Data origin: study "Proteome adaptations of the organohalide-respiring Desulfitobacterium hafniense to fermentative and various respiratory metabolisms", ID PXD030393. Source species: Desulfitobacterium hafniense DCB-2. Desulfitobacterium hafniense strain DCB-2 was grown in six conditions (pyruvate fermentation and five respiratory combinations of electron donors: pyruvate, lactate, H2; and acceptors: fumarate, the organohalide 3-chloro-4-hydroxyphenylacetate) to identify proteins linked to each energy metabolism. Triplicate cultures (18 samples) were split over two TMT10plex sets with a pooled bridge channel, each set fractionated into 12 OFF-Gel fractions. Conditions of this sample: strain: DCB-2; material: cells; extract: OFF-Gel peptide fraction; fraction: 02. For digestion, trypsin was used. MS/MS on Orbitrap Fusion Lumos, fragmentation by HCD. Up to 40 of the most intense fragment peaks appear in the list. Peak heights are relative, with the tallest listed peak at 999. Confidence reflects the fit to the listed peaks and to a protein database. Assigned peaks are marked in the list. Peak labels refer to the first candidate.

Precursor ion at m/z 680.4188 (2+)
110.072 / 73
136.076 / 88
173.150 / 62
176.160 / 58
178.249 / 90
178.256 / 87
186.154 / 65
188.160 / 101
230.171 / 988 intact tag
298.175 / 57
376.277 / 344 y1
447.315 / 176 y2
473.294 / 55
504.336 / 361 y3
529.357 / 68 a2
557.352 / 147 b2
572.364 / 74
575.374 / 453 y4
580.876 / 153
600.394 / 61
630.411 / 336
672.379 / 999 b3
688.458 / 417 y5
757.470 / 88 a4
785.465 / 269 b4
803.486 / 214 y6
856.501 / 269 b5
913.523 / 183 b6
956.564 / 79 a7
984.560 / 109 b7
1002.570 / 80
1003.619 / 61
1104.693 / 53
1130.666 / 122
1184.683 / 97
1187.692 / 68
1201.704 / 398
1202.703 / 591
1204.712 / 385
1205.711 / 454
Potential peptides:
- (+229.16)-VK(+100.02)DIAGAK(+229.16), probability 0.90
PTMs: a TMT 6/10/11-plex tag on the N-terminus, succinylation on K2 and a TMT 6/10/11-plex tag on K8 | Monoisotopic mass: 1358.8175 Da | Bond coverage: 6 of 7 | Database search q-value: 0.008 | Protein: Putative cell wall binding repeat 2-containing protein (Dhaf_4483, B8FWI6) | Location: 205-212 | Species: Desulfitobacterium hafniense | Residues the ladder does not order: V1-K2